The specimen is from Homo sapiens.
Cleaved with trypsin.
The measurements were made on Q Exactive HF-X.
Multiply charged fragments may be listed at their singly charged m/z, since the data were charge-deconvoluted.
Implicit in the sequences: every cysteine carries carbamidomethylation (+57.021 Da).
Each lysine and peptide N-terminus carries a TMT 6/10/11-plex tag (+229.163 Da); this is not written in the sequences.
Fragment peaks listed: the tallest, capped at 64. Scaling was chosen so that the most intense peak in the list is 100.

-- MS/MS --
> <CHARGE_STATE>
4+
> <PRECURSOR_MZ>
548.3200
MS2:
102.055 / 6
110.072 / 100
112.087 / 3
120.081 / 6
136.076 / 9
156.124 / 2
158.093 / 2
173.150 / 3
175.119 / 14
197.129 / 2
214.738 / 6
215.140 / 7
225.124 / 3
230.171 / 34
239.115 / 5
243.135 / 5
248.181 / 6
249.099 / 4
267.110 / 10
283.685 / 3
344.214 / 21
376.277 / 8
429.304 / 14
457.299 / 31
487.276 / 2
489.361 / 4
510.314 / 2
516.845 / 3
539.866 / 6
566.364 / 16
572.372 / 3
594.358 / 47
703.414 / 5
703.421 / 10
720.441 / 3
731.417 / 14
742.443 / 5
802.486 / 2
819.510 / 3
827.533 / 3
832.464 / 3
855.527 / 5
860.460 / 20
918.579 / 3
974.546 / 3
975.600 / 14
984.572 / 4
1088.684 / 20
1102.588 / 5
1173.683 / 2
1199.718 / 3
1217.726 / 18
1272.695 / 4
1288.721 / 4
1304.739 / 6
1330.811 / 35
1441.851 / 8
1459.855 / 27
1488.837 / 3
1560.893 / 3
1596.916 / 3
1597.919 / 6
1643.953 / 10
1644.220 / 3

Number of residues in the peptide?
Residue count: 15.

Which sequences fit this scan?
NLHHELELGVVMGKR (confident, 99%)

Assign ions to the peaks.
- 102.055: immonium E
- 110.072: immonium H
- 112.087: immonium R-NH3
- 158.093: y1-NH3
- 175.119: y1
- 215.140: int(EL-CO)
- 225.124: int(EL-H2O)
- 230.171: tag ion
- 239.115: int(HE-CO)
- 243.135: int(EL)
- 249.099: int(HE-H2O)
- 267.110: int(HE)
- 344.214: b1
- 429.304: a2
- 457.299: b2
- 487.276: b6++
- 566.364: a3
- 572.372: y3-NH3
- 594.358: b3
- 703.414: y4-NH3
- 703.421: a4
- 720.441: y4
- 731.417: b4
- 802.486: y5-NH3
- 819.510: y5
- 832.464: a5
- 860.460: b5
- 918.579: y6
- 975.600: y7
- 1088.684: y8
- 1102.588: b7
- 1199.718: y9-H2O
- 1217.726: y9
- 1272.695: b9
- 1330.811: y10
- 1441.851: y11-H2O
- 1459.855: y11
- 1596.916: y12

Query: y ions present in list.
y1, y4, y5, y6, y7, y8, y9, y10, y11 and y12.

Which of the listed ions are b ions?
b1, b2, b3, b4, b5, b6, b7 and b9.

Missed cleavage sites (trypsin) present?
Uncut after K14; total 1.